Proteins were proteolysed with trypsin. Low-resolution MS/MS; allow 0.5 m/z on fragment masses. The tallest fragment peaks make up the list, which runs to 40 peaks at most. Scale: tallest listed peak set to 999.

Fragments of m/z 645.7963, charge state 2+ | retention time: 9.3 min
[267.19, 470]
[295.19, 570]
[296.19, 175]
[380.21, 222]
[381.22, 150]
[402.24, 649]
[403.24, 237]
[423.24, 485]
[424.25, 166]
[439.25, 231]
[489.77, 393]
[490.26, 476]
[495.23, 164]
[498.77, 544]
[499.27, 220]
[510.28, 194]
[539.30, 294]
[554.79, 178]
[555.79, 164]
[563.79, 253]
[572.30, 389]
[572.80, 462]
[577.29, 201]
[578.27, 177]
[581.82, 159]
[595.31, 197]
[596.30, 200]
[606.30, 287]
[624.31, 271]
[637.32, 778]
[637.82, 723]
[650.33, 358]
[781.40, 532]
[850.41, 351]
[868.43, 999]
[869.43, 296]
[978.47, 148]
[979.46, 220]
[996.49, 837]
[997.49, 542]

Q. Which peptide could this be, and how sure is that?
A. FFQSNQHPSAQ
Probability: 0.99
Lower-ranked matches: none

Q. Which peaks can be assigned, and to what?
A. 402.24 y4, 539.30 y5, 781.40 y7, 868.43 y8, 996.49 y9, 498.77 y9(2+), 572.30 y10(2+), 295.19 b2, 423.24 b3, 510.28 b4, 624.31 b5, 978.47 y9-H2O, 979.46 y9-NH3, 606.30 b5-H2O, 267.19 a2, 596.30 a5, 403.24 y4 13C, 424.25 b3 13C, 869.43 y8 13C, 997.49 y9 13C

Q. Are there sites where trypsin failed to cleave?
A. None were missed.